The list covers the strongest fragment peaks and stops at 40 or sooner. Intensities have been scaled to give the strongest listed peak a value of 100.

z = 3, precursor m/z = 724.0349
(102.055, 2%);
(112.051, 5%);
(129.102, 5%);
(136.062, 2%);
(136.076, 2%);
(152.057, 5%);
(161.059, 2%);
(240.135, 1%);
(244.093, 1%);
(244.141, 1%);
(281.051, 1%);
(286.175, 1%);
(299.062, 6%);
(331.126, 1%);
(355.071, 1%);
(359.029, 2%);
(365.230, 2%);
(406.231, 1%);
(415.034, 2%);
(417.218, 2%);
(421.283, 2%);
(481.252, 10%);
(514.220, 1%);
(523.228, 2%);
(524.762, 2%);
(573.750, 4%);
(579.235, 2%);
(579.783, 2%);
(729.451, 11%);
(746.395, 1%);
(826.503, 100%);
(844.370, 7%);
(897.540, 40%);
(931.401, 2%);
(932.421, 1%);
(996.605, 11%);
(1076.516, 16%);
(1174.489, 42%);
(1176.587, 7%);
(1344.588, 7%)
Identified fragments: imm(E) 102.055, y1-H2O 129.102, internal NE 244.093, b2 244.141, internal SNE 331.126, y7²⁺ 365.230, y4 406.231, b9-H3PO4²⁺ 417.218, internal PPLI 421.283, b5-H3PO4 481.252, b10-H2O²⁺ 514.220, b10²⁺ 523.228, b5 579.235, y7 729.451, b8-H3PO4 746.395, y8 826.503, b8 844.370, y9 897.540, b9 931.401, y10 996.605, b11-H3PO4 1076.516, b11 1174.489, b13 1344.588
Candidates: {"SRAPS(ph)PPASNEVAPPLISTAK": "98%"}
Formula: C91H153N26O33P; Precursor mass error: -0.1 ppm; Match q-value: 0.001; Species: Exaiptasia diaphana; Observed mass: 2169.083 Da

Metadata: Sample organism: Exaiptasia diaphana. Urea lysis, FASP trypsin/Lys-C digestion, high pH reversed-phase fractionation, TiO2 phosphopeptide enrichment, nanoLC on C18 with Q Exactive HF (DDA) or Orbitrap Fusion Lumos (DIA). Sample details: material: whole anemones; extract: TiO2 phosphopeptide enrichment after high pH fractionation. The peptides result from digestion with trypsin. Fragment m/z values are singly charged equivalents where a charge could be assigned, and as recorded otherwise.